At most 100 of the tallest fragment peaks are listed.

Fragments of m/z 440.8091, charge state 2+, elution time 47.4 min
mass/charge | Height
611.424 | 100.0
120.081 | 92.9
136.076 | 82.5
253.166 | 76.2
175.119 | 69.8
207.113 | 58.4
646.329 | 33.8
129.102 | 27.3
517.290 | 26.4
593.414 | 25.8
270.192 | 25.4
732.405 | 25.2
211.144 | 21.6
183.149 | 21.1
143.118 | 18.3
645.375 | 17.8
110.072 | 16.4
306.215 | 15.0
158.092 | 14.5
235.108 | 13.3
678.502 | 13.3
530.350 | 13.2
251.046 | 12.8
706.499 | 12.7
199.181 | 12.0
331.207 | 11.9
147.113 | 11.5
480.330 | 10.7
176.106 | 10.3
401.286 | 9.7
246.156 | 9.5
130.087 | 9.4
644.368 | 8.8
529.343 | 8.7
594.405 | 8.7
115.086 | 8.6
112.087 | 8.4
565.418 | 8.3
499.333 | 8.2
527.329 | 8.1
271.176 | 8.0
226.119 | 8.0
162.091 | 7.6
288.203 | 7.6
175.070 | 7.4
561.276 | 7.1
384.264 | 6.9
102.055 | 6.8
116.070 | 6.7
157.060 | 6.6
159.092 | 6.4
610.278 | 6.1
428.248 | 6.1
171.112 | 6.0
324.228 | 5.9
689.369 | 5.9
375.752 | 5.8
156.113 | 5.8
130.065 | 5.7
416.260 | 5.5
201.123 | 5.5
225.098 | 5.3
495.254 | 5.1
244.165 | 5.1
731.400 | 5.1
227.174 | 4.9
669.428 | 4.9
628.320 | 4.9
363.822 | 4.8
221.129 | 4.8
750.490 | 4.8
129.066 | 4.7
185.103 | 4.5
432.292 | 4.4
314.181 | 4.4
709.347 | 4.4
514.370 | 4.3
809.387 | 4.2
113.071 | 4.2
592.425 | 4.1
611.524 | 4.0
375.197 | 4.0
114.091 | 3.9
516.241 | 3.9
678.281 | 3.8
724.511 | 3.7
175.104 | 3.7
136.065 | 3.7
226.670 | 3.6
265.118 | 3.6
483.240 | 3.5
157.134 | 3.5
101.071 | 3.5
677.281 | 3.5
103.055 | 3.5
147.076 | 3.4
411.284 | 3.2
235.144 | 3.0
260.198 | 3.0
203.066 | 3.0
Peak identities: {"175.119": "y1 +R", "288.203": "y2 +L", "401.286": "y3 +I", "514.370": "y4 +I", "611.424": "y5 +P", "306.215": "y5++", "384.264": "y6++ +R", "270.192": "b2 +LR", "480.330": "b4 +PI", "593.414": "b5 +I", "706.499": "b6 +L", "158.092": "y1-NH3", "271.176": "y2-NH3", "594.405": "y5-NH3", "750.490": "y6-NH3", "375.752": "y6-NH3++", "253.166": "b2-NH3", "565.418": "a5", "678.502": "a6", "432.292": "prec-NH3++", "324.228": "PII internal", "112.087": "imm R-NH3"}
Putative peptide: LRPIILR
ID confidence: secure, 99%
Molecular formula: C41H77N13O8 | Calculated mass: 879.6018 Da | Mass error: +2.1 ppm | Bond coverage: 6 of 6 | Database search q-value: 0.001 | Source protein: Protein phosphatase 1 regulatory subunit 3D (PPP1R3D, O95685) | Residues: 64-70 | Species: Homo sapiens | Precursor neutral mass: 879.604 Da | Residues whose order the peaks leave open: none

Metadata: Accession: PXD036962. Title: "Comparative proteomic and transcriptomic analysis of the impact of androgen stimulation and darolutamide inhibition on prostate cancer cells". Species: Homo sapiens. Sample details: strain: VCaP; material: prostate cancer cell line. Proteolytic enzyme: trypsin. Mass spectrometer Q Exactive Plus, fragmentation HCD.